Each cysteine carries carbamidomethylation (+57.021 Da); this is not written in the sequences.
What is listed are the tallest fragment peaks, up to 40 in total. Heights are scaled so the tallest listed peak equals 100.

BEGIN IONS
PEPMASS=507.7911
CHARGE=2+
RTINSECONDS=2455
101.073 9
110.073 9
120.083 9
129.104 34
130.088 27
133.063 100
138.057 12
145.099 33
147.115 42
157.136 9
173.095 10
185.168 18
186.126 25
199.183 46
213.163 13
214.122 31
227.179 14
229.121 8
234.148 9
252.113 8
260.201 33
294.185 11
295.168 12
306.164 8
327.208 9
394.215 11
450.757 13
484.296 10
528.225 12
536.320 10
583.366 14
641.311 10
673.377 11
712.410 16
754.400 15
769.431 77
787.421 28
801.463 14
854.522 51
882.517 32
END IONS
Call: DRVIVEGIN
Match confidence: very strong, 99%
Modifications: none | Elemental formula: C43H75N13O15 | Intensity explained: 36% | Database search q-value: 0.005 | Order taken from the database: D1-I4
Identified fragments: y1 at 133.063 | b4 at 484.296 | b5 at 583.366 | b6 at 712.410 | b7 at 769.431 | b8 at 882.517 | y2-NH3 at 229.121 | a8 at 854.522

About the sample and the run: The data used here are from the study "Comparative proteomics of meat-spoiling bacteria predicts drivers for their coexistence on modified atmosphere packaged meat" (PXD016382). Recorded for this sample: material: bacterial cells; medium: meat simulation medium; time: exponential growth phase. Protease used: trypsin. Instrument and fragmentation method: Q Exactive HF-X, HCD.